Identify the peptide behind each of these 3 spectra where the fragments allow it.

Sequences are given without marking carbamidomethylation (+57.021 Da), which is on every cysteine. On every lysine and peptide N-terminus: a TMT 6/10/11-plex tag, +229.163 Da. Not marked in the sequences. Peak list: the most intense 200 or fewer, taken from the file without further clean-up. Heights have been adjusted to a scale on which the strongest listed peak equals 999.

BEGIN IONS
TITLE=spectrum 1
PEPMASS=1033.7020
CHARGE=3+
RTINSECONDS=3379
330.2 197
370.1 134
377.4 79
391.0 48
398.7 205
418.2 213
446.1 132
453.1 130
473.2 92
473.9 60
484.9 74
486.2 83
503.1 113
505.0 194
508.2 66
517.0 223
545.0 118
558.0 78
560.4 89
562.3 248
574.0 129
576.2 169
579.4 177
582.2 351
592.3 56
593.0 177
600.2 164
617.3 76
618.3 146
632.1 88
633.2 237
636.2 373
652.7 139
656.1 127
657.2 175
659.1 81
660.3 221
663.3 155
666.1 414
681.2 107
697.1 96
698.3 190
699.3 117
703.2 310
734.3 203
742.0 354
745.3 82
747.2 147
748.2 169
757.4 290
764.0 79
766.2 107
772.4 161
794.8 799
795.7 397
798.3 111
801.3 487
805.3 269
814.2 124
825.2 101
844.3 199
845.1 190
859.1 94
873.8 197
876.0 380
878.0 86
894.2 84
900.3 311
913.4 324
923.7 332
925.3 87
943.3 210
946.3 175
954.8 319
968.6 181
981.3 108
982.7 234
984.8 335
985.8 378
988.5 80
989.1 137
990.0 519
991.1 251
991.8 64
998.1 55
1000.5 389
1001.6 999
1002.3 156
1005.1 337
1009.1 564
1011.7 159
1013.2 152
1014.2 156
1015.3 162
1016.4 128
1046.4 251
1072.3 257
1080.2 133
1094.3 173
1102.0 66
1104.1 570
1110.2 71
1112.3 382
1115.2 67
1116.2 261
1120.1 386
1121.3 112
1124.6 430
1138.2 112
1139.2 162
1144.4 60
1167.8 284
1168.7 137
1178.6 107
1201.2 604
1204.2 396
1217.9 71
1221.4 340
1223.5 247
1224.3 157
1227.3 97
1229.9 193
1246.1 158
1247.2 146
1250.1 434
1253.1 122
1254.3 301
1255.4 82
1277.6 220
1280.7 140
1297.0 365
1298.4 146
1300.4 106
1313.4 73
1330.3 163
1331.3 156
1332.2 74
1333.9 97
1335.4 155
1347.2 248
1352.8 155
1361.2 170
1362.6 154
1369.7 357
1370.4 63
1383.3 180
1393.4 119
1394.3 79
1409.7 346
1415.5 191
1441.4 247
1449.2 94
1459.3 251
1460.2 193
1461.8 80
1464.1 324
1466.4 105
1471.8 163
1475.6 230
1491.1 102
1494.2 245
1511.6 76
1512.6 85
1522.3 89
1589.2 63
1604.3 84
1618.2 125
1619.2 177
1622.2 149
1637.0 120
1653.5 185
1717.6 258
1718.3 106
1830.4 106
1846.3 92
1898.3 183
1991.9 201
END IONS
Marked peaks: 473.2 -> b2, 636.2 -> y5, 681.2 -> b4-H2O, 794.8 -> b11²⁺, 814.2 -> b5, 894.2 -> y7, 923.7 -> b13²⁺, 925.3 -> b6-H2O, 943.3 -> b6, 981.3 -> b14²⁺, 1009.1 -> y8, 1072.3 -> b7, 1138.2 -> y9, 1167.8 -> b17²⁺, 1201.2 -> b8, 1253.1 -> y10, 1297.0 -> b19²⁺, 1313.4 -> b9-NH3, 1330.3 -> b9, 1331.3 -> b9 isotope, 1441.4 -> b10-H2O, 1459.3 -> b10, 1460.2 -> b10 isotope, 1717.6 -> b12, 1898.3 -> y15
Peptide matches:
#1 NEPEDEEEEEEEEDEDEEEEDED - 0.90
PTMs: only the fixed ones; Intensity explained: 18%; Backbone bonds with an ion: 16 of 22; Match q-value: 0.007; Measured neutral mass: 3098.084 Da; Order not fixed by the main ion series: N1-E2, P3-D5, E20-D23

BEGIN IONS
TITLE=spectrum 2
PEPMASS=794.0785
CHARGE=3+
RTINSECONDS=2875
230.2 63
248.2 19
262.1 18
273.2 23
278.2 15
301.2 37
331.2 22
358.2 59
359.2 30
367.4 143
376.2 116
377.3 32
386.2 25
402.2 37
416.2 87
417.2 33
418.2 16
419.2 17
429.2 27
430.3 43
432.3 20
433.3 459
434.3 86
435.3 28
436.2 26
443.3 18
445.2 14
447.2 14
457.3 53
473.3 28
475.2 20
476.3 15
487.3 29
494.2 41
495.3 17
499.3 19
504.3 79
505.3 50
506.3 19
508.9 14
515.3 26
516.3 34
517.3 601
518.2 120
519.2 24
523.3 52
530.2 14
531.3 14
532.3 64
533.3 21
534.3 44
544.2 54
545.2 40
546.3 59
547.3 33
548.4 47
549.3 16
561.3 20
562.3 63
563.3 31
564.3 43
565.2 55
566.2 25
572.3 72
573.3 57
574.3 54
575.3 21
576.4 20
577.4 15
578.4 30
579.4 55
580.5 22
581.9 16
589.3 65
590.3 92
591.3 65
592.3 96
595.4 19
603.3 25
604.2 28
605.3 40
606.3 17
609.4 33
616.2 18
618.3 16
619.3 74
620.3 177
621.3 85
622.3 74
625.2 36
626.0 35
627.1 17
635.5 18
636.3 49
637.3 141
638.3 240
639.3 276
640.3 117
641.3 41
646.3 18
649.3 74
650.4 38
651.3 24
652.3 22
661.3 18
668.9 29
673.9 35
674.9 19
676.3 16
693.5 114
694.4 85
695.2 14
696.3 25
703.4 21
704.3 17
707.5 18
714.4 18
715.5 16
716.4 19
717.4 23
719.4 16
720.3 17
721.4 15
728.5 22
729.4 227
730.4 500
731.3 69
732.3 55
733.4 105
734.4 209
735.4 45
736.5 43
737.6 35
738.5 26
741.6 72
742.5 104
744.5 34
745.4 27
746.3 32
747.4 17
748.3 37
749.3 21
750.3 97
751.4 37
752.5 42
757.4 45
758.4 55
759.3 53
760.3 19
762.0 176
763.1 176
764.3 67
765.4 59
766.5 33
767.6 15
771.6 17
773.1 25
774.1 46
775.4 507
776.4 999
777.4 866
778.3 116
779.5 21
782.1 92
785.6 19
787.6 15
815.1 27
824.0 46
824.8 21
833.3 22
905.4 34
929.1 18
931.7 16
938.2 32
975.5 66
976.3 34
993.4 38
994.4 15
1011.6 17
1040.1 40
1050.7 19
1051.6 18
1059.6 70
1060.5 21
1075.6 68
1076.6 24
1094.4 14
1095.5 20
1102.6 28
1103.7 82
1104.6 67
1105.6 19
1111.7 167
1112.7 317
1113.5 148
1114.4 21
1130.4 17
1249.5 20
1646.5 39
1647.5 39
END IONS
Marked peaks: 273.2 -> a1, 301.2 -> b1, 367.4 -> y2²⁺, 376.2 -> y1, 377.3 -> y1 isotope, 402.2 -> a2, 430.3 -> b2, 517.3 -> b3, 518.2 -> b3 isotope, 604.2 -> b4, 733.4 -> y2, 833.3 -> b6, 993.4 -> b7, 994.4 -> b7 isotope
Peptide matches:
#1 AESSQTCHSEQGDKK picked at isotope +1 - 0.99
PTMs: only the fixed ones; Intensity explained: 10%; Backbone bonds with an ion: 8 of 14; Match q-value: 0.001; Protein's organism: Homo sapiens; Measured neutral mass: 2379.214 Da (M+1 peak); Order not fixed by the main ion series: Q5-T6, H8-D13

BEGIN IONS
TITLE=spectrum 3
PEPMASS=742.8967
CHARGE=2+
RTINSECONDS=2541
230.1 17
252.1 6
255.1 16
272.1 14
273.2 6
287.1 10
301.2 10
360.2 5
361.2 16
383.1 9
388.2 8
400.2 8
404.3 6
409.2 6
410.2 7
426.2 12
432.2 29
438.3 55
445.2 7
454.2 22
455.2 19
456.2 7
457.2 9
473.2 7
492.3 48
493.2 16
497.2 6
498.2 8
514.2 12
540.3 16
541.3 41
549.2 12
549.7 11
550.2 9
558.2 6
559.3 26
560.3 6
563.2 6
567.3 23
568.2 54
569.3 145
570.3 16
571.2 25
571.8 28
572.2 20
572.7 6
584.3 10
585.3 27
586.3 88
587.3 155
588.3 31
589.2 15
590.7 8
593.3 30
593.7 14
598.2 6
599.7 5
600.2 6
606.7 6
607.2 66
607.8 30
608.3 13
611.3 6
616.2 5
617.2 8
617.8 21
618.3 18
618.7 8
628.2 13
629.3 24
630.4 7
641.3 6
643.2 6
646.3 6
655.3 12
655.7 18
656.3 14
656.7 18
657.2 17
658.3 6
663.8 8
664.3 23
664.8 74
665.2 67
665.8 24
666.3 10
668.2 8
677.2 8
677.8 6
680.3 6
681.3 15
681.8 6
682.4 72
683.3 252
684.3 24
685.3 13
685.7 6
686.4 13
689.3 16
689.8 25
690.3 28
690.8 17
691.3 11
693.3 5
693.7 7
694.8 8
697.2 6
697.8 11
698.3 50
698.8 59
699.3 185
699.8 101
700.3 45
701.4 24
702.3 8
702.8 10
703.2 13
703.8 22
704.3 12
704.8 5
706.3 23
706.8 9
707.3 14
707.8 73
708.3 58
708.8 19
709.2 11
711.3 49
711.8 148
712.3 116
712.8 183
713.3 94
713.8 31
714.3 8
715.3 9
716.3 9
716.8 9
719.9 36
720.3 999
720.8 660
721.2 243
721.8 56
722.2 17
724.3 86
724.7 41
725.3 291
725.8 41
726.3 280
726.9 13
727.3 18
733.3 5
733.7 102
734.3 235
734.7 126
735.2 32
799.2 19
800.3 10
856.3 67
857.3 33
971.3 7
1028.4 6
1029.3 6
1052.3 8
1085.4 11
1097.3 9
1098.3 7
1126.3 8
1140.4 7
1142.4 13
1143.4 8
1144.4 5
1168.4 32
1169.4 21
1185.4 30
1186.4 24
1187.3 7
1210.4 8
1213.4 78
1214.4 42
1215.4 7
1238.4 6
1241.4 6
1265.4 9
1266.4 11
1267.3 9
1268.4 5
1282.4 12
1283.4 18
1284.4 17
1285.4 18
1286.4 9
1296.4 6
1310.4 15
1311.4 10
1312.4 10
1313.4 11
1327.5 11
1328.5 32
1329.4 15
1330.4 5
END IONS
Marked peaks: 571.2 -> y7, 629.3 -> b4, 630.4 -> b4 isotope, 724.3 -> y10-H2O, 725.3 -> b6-H2O or y10-NH3, 733.7 -> p-H2O²⁺, 734.7 -> p-NH3²⁺
Peptide matches:
#1 GTGR(+28.03)GGGGGGGGGAPR - 0.35
Measured neutral mass: 1483.779 Da

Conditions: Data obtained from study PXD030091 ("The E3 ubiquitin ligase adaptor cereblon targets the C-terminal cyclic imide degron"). Species listed for the study: Homo sapiens and Bos taurus. The study maps C-terminal cyclic imide post-translational modifications in proteins and tests whether the E3 ligase adaptor cereblon recognises them as degrons. Proteomes of tissues (red blood cells, bovine lens) and human cell lines were profiled by TMT-labelled quantitative proteomics to see how cereblon regulates these modifications globally. Sample details: strain: MM.1S; material: cells. Peptides were produced with trypsin as the protease. The spectra come from Orbitrap Fusion Lumos, and fragmentation was by CID. Low-resolution MS/MS; allow 0.5 m/z on fragment masses.